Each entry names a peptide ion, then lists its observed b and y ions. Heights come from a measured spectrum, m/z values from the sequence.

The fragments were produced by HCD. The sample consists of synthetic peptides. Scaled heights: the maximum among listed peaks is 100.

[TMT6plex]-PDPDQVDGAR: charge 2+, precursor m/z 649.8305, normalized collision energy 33
175.1190; 15% "y1" / 303.1775; 75% "y3" / 418.2045; 2% "y4" / 442.2499; 100% "b2" / 517.2729; 1% "y5"
645.3315; 30% "y6" / 654.3297; 26% "b4" / 782.3882; 7% "b5" / 857.4112; 71% "y8" / 881.4566; 4% "b6"
972.4381; 2% "y9" / 996.4836; 29% "b7" / 1053.5050; 3% "b8" / 1124.5421; 4% "b9"

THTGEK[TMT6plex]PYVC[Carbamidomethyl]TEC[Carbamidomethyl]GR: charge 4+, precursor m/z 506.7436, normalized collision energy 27
175.1190; 1% "y1" / 196.5892; 1% "y3++" / 232.1404; 5% "y2" / 239.1139; 18% "b2" / 311.6343; 5% "y5++"
327.5169; 12% "b7+++" / 340.1616; 4% "b3" / 381.8714; 6% "b8+++" / 391.6496; 13% "y6++" / 392.1711; 31% "y3"
414.8942; 5% "b9+++" / 441.1838; 2% "y7++" / 442.2454; 65% "b6++" / 468.2377; 1% "b10+++" / 490.7718; 25% "b7++"
521.2137; 28% "y4" / 526.2256; 2% "b5" / 571.2419; 2% "y9++" / 572.3034; 100% "b8++" / 621.8376; 63% "b9++"
622.2614; 43% "y5" / 701.8530; 8% "b10++" / 752.3768; 3% "b11++" / 782.2920; 37% "y6" / 881.3604; 3% "y7"

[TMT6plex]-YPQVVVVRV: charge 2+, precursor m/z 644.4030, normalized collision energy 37
274.1874; 7% "y2" / 373.2558; 6% "y3" / 393.2336; 100% "b1" / 448.2898; 5% "y8++" / 472.3242; 7% "y4"
490.2863; 2% "b2" / 571.3926; 10% "y5" / 585.8635; 15% "b8++" / 618.3448; 21% "b3" / 670.4610; 9% "y6"
717.4133; 26% "b4" / 798.5196; 5% "y7" / 816.4817; 21% "b5" / 895.5724; 88% "y8" / 915.5501; 12% "b6"
1014.6185; 5% "b7"